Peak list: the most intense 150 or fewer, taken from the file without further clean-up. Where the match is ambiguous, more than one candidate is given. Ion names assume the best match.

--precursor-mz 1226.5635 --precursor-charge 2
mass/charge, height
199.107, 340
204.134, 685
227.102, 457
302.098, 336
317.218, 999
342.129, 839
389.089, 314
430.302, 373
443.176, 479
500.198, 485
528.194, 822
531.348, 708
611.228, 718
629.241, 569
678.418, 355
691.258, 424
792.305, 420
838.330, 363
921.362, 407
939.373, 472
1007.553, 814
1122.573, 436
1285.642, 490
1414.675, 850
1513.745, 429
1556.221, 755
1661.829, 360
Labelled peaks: none
Peptide matches: no reliable match

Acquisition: The sample was sourced from Rattus norvegicus. Recorded for this sample: method: nanoLC-MS/MS, data-dependent acquisition, label-free. Digestion enzyme: trypsin.